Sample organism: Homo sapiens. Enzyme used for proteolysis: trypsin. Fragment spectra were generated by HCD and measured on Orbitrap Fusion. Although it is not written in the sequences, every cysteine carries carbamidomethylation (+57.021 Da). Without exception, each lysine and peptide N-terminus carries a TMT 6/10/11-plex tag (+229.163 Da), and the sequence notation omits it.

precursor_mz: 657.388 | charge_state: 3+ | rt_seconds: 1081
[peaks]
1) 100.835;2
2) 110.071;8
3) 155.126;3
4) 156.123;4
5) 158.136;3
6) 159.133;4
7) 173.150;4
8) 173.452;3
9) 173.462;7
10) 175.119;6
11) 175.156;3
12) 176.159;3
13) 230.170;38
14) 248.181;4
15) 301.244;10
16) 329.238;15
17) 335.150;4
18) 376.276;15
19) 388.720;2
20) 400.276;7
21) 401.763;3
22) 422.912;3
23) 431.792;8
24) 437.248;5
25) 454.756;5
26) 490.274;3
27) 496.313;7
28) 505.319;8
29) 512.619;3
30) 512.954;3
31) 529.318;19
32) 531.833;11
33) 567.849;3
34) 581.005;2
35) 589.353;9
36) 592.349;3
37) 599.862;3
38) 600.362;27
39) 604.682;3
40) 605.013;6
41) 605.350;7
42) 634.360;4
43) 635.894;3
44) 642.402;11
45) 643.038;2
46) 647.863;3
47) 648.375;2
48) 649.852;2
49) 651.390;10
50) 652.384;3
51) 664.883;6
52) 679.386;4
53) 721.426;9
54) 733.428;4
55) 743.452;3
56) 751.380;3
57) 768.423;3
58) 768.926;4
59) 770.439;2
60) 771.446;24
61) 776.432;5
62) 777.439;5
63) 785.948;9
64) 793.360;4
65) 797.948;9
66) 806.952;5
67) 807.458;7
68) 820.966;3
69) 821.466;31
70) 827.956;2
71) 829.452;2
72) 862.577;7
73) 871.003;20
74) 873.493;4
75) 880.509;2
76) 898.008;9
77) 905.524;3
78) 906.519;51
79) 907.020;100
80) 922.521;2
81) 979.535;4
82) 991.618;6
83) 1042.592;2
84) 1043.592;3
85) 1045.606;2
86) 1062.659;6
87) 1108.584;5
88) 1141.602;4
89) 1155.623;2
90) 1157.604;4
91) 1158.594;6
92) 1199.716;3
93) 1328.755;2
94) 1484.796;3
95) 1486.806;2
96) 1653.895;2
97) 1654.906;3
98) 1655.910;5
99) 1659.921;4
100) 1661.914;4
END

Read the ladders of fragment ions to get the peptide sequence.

The neutral mass is 1969.142 Da for the 3+ precursor at m/z 657.388.

y series, read from the C-terminus, starting from water plus a proton (19.018):
y1 376.276: +357.258 = K(+229.16)
y2 505.319: +129.043 = E
y3 862.577: +357.258 = K(+229.16)
y4 991.618: +129.041 = E
y5 1062.659: +71.041 = A
y6 1199.716: +137.057 = H
y7 1328.755: +129.039 = E
Taking the last y ion from MH+ leaves 641.39 = a stretch that the mass alone does not identify

The b series is read from the N-terminus and starts from a proton (1.007):
b1 329.238: +328.231 = V with the terminal +229.16
b2 400.276: +71.038 = A
b3 529.318: +129.042 = E
b4 642.402: +113.084 = L/I
b5 771.446: +129.044 = E
b7 979.535: +208.089 = a gap that could be A + H
b8 1108.584: +129.049 = E
The gap from the last b ion to the whole peptide (MH+, less water) is 843.55, which corresponds to a stretch that the mass alone does not identify

This spectrum was matched to VAEIEHAEKEK, which has a computed mass of 1969.145 Da. The steps do not tell L from I, so the letters chosen there are not shown by the ladders.

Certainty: very high, 99%
Fragment annotation: 110.07 imm H | 230.17 cleaved tag | 301.24 a1+ | 329.24 b1+ | 376.28 y1+ | 400.28 b2+ | 431.79 y3++ | 454.76 b6++ | 490.27 b7++ | 496.31 y4++ | 505.32 y2+ | 529.32 b3+ | 531.83 y5++ | 600.36 y6++ | 642.40 b4+ | 651.39 prec-H2O+++ | 664.88 y7++ | 721.43 y8++ | 733.43 b9++ | 743.45 a5+ | 771.45 b5+ | 777.44 y9-NH3++ | 785.95 y9++ | 797.95 b10++ | 821.47 y10++ | 862.58 y3+ | 979.54 b7+ | 991.62 y4+ | 1062.66 y5+ | 1108.58 b8+ | 1199.72 y6+ | 1328.76 y7+